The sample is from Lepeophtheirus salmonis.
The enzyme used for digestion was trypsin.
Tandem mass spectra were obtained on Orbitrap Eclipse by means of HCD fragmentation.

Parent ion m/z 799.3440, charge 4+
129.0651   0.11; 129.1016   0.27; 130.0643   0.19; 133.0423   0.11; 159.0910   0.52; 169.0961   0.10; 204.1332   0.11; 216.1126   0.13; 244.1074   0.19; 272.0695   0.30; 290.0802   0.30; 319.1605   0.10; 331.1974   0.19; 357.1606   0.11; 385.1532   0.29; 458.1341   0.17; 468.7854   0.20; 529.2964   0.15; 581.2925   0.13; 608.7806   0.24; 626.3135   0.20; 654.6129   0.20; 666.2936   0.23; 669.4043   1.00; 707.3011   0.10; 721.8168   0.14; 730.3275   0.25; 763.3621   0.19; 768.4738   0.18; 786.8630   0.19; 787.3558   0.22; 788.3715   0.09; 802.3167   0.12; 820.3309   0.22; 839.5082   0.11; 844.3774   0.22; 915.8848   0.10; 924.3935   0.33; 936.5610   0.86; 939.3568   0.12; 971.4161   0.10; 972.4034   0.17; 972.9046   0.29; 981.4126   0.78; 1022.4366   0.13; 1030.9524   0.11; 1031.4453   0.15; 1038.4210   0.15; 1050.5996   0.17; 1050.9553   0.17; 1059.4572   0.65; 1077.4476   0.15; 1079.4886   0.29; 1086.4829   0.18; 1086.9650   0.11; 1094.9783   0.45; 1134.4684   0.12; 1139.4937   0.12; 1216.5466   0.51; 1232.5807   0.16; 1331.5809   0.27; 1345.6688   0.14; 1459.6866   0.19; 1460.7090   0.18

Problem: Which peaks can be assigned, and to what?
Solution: y(6) = 626.3135; y(10) = 1079.4886; y(11) = 1216.5466; y(11)^2+ = 608.7806; y(12) = 1331.5809; y(12)^2+ = 666.2936; y(13)^2+ = 730.3275; y(14)^2+ = 786.8630; y(15)^2+ = 844.3774; y(16)^2+ = 924.3935; y(17)^2+ = 981.4126; y(17)^3+ = 654.6129; y(18)^2+ = 1030.9524; y(19)^2+ = 1059.4572; y(20)^2+ = 1094.9783; y(27)^3+ = 1022.4366; b(2) = 290.0802; b(7) = 820.3309; b(9) = 1077.4476; b(10) = 1134.4684; y(1)-H2O = 129.1016; y(16)-NH3^2+ = 915.8848; y(17)-H2O^2+ = 972.4034; y(17)-NH3^2+ = 972.9046; y(19)-NH3^2+ = 1050.9553; b(2)-H2O = 272.0695; b(3)-H2O = 385.1532; b(7)-H2O = 802.3167; int(AG) = 129.0651; int(GW-CO) = 216.1126; int(GW) = 244.1074; imm C(cam) = 133.0423; imm W = 159.0910; y(18)^2+ M+1 = 1031.4453

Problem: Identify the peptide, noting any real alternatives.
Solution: EC(cam)IC(cam)SLGWAGVNC(cam)DLQDHGC(cam)VHGTFSSK (confidence 0.99)

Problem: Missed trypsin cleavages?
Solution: The peptide contains none.

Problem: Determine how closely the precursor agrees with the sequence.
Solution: The calculated m/z comes out at 799.3441, for an error of -0.2 ppm.